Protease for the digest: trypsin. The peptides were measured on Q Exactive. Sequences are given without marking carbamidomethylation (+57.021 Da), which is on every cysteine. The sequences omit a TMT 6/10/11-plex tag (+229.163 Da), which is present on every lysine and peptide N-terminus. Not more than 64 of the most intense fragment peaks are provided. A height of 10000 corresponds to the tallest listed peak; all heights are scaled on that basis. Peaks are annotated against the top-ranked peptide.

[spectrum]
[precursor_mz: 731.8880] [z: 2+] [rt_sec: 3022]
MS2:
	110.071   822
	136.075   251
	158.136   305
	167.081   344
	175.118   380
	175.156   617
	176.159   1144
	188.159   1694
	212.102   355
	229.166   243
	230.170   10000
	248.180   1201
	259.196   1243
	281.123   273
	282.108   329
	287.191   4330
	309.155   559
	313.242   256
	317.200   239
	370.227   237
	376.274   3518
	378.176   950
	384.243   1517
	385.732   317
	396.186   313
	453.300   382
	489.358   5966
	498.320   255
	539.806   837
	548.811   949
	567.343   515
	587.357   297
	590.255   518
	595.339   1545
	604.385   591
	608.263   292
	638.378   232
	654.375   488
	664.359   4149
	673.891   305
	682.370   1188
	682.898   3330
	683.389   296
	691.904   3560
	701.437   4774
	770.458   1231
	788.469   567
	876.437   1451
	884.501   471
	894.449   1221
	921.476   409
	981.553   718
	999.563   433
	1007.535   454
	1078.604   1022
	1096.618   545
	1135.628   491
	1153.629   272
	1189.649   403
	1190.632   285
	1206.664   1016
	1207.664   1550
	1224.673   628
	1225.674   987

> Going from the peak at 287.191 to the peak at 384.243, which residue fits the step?
Gap of 97.052 observed, consistent with residue mass 97.053 for proline (P).

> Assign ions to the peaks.
- y1, 376.274
- y2, 489.358
- y3, 604.385
- y4, 701.437
- b1, 287.191
- b2, 384.243
- b4, 595.339
- y3-NH3, 587.357
- y5-H3PO4, 770.458
- y5-H3PO4 2+, 385.732
- y6-H3PO4, 884.501
- y7-H3PO4, 981.553
- y8-H3PO4, 1078.604
- y8-H3PO4 2+, 539.806
- b5-H3PO4, 664.359
- b7-H3PO4, 876.437
- a1, 259.196
- a3, 453.300
- a4, 567.343
- prec-H3PO4 2+, 682.898
- internal PN, 212.102
- internal PPN, 309.155
- whole tag, 230.170

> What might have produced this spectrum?
GPPNS(ph)PDLK (confidence 99%)

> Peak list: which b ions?
b1, b2 and b4.

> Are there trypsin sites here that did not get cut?
The peptide contains none.

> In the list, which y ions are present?
y1, y2, y3 and y4.